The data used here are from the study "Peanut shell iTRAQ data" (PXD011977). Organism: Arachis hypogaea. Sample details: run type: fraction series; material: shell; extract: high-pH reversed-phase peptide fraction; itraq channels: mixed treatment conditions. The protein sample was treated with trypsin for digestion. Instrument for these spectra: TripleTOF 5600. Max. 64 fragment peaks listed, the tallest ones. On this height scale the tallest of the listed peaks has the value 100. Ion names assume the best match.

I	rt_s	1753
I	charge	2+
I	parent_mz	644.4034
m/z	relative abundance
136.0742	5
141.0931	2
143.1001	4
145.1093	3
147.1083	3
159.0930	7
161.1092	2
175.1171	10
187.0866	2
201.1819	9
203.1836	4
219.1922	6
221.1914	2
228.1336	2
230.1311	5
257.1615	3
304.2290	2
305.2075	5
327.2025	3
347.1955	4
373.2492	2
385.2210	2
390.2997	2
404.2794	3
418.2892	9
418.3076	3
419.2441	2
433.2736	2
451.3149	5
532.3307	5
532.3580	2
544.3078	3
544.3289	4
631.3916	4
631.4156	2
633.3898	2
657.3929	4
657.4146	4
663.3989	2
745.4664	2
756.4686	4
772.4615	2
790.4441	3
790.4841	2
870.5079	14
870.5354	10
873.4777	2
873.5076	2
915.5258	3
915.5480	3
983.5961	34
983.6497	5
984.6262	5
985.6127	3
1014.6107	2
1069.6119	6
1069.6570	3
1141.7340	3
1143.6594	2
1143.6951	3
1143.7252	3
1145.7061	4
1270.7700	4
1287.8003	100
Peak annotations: y1 = 175.1171, y3 = 373.2492, y5 = 544.3289, y6 = 657.4146, y7 = 756.4686, y8 = 870.5079, b1 = 418.2892, b2 = 532.3307, b3 = 631.4156, b6 = 915.5480, b7 = 1014.6107, y2-NH3 = 257.1615, a1 = 390.2997, precursor = 1287.8003, whole tag = 305.2075
Likeliest peptide: [iTRAQ8plex]-LNVLGNVVR - secure, 99%
Mods: an iTRAQ 8-plex tag on the N-terminus | Theoretical neutral mass: 1286.7977 Da | Error: -4.2 ppm | Intensity explained: 46% | Cleavages seen: 7 of 8 | Observed mass: 1286.792 Da